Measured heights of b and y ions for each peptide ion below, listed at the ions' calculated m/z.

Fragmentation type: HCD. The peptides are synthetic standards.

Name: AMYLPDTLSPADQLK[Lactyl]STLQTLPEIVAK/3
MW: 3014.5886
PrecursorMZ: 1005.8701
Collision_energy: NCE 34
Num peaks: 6
147.113 27 y1
203.085 53 b2
218.150 41 y2
366.148 90 b3
656.398 100 y6
870.529 28 y8

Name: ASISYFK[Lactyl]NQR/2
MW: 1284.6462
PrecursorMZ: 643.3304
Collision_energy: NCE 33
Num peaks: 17
159.076 8 b2
175.119 10 y1
272.160 3 b3
303.178 5 y2
359.193 5 b4
382.706 6 y5^2
417.220 17 y3
464.238 3 y6^2
507.754 1 y7^2
522.256 1 b5
564.296 7 y8^2
617.337 24 y4
764.405 62 y5
927.468 44 y6
1014.500 100 y7
1127.584 9 y8
1214.616 2 y9

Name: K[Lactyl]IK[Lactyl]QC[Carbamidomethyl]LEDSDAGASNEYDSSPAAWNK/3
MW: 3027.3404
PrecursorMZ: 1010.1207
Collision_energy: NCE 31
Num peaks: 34
131.081 2 y2^2
147.113 20 y1
261.156 100 y2
314.207 13 b2
343.685 4 y6^2
447.235 68 y3
514.324 44 b3
518.272 29 y4
569.762 1 y10^2
589.309 8 y5
642.382 26 b4
686.362 94 y6
691.305 1 y12^2
734.821 1 y13^2
745.346 15 b12^2
773.394 40 y7
798.850 2 y15^2
834.368 4 y16^2
860.426 46 y8
975.453 49 y9
1057.433 1 y20^2
1113.975 2 y21^2
1138.516 57 y10
1193.990 6 y22^2
1246.598 1 b9
1258.019 2 y23^2
1267.559 16 y11
1381.602 20 y12
1468.634 33 y13
1489.684 4 b12
1539.671 5 y14
1560.721 1 b13
1596.693 7 y15
1667.730 3 y16

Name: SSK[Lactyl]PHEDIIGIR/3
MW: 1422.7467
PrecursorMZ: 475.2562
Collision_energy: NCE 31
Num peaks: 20
175.071 13 b2
175.119 100 y1
288.203 27 y2
305.153 5 b5^2
345.224 56 y3
375.187 14 b3
408.235 5 y7^2
427.188 5 b7^2
458.309 43 y4
476.764 76 y8^2
525.291 65 y9^2
571.393 12 y5
625.349 16 y10^2
668.865 13 y11^2
686.420 15 y6
815.462 33 y7
853.369 6 b7
952.521 4 y8
966.453 3 b8
1049.574 8 y9

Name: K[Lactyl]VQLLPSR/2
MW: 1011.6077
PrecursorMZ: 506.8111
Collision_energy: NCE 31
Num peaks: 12
175.119 67 y1
262.151 6 y2
293.190 1 y5^2
300.192 32 b2
359.204 56 y3
428.250 16 b3
472.288 21 y4
541.334 10 b4
585.372 30 y5
654.419 2 b5
713.430 100 y6
812.499 26 y7

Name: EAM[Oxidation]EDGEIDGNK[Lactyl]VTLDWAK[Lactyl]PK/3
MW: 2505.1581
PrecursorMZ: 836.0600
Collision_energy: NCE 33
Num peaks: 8
147.113 32 y1
244.166 77 y2
444.282 41 y3
701.398 25 y5
816.425 33 y6
929.509 17 y7
1030.557 100 y8
1129.625 30 y9

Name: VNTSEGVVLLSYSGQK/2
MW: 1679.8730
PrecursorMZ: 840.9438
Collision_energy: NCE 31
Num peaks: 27
147.113 28 y1
214.119 49 b2
275.171 3 y2
315.166 36 b3
332.193 12 y3
402.198 5 b4
419.225 24 y4
547.316 4 y10^2
582.288 27 y5
588.262 13 b6
640.348 2 y12^2
669.320 60 y6
687.331 16 b7
782.404 73 y7
786.399 3 b8
895.488 52 y8
899.483 1 b9
994.557 100 y9
1012.567 1 b10
1093.625 13 y10
1150.647 50 y11
1279.689 21 y12
1349.695 4 b13
1366.721 22 y13
1406.716 1 b14
1467.769 17 y14
1581.812 1 y15

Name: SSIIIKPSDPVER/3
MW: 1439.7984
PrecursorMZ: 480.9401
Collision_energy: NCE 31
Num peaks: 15
175.071 40 b2
175.119 100 y1
250.645 12 y4^2
288.155 2 b3
403.230 5 y3
464.248 26 y8^2
500.283 52 y4
520.790 9 y9^2
577.332 18 y10^2
615.310 2 y5
633.874 2 y11^2
702.342 8 y6
799.394 98 y7
927.489 14 y8
1040.573 5 y9

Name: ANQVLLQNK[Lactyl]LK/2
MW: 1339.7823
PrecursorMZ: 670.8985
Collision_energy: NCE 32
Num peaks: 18
147.113 32 y1
186.087 35 b2
260.197 13 y2
314.146 88 b3
408.253 2 y6^2
413.214 33 b4
460.313 11 y3
514.329 1 y8^2
526.298 12 b5
574.356 31 y4
635.380 1 y10^2
639.382 5 b6
702.414 33 y5
815.499 79 y6
881.484 1 b8
928.583 100 y7
1027.651 35 y8
1155.710 7 y9

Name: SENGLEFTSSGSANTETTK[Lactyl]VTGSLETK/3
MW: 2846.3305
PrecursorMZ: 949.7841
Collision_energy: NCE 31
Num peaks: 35
147.113 19 y1
217.082 15 b2
248.160 54 y2
331.125 10 b3
368.198 5 y7^2
377.203 11 y3
388.146 45 b4
417.732 3 y8^2
490.287 9 y4
501.230 21 b5
568.314 5 y10^2
577.319 15 y5
630.273 4 b6
634.341 53 y6
735.388 100 y7
777.341 8 b7
826.423 1 y15^2
834.457 93 y8
878.389 11 b8
898.450 2 y17^2
965.421 5 b9
1007.448 6 b19^2
1034.573 26 y9
1052.453 1 b10
1135.620 39 y10
1179.533 7 b23^2
1196.507 7 b12
1236.668 45 y11
1267.544 4 b13
1365.711 15 y12
1466.758 3 y13
1482.634 2 b15
1580.801 4 y14
1738.870 1 y16
1813.772 2 b18

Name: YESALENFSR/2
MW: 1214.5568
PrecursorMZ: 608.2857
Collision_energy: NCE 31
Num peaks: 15
175.119 19 y1
262.151 3 y2
293.113 44 b2
380.145 9 b3
383.198 7 y6^2
409.219 5 y3
451.182 7 b4
462.233 3 y8^2
523.262 44 y4
652.305 43 y5
693.309 1 b6
765.389 32 y6
836.426 16 y7
923.458 100 y8
1052.501 10 y9

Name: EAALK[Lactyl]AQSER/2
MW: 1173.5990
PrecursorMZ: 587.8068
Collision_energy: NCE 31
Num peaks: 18
175.119 25 y1
201.087 21 b2
272.124 31 b3
304.162 5 y2
391.194 24 y3
395.706 16 y6^2
452.248 8 y7^2
487.767 2 y8^2
519.252 20 y4
523.285 1 y9^2
585.324 2 b5
590.289 100 y5
656.361 1 b6
784.420 1 b7
790.405 67 y6
903.489 18 y7
974.527 17 y8
1045.564 1 y9

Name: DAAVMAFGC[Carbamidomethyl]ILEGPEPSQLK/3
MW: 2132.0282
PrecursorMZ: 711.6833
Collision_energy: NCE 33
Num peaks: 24
147.113 12 y1
187.071 71 b2
258.108 96 b3
260.197 8 y2
286.674 4 y5^2
357.177 36 b4
388.255 6 y3
399.721 8 y7^2
475.287 7 y4
488.217 9 b5
559.254 14 b6
572.340 100 y5
701.383 9 y6
706.323 8 b7
763.344 6 b8
798.436 46 y7
855.457 83 y8
923.375 6 b9
984.500 46 y9
1036.459 3 b10
1097.584 32 y10
1210.668 10 y11
1370.698 4 y12
1427.720 8 y13

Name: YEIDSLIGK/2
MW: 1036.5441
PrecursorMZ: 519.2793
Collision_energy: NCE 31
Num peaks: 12
147.113 77 y1
204.134 81 y2
293.113 96 b2
317.218 35 y3
406.197 8 b3
430.302 7 y4
517.334 19 y5
521.224 5 b4
632.361 49 y6
721.340 1 b6
745.445 100 y7
874.488 38 y8